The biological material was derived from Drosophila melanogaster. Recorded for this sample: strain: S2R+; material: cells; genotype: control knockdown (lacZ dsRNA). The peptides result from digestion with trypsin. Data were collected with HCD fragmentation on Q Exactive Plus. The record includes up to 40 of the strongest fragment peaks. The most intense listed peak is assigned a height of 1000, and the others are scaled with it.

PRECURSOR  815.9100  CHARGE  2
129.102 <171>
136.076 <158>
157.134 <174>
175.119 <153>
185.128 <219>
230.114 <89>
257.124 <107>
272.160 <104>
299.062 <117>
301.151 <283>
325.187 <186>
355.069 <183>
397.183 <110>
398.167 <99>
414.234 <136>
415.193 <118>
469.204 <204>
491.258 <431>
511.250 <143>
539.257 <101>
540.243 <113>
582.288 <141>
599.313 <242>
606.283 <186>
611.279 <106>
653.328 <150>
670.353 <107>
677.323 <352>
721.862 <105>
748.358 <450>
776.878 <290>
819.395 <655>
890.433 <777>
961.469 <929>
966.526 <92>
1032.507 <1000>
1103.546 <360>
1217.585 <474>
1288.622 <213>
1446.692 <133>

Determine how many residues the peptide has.
Its length is 19 residues.

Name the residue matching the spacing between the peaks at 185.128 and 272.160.
The interval measures 87.032 and matches serine (S), residue mass 87.032.

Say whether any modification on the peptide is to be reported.
Nope.

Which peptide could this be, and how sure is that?
AISAANAAAAAAADGTTGR
Probability: 99%

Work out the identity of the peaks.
[(175.12, "y1"), (491.26, "y5"), (606.28, "y6"), (677.32, "y7"), (748.36, "y8"), (819.40, "y9"), (890.43, "y10"), (961.47, "y11"), (1032.51, "y12"), (1103.55, "y13"), (1217.59, "y14"), (1288.62, "y15"), (1446.69, "y17"), (185.13, "b2"), (272.16, "b3"), (414.23, "b5"), (599.31, "b7"), (670.35, "b8"), (325.19, "b4-H2O"), (511.25, "b6-NH3"), (582.29, "b7-NH3"), (653.33, "b8-NH3"), (157.13, "a2"), (230.11, "int. SAA"), (257.12, "int. AAN")]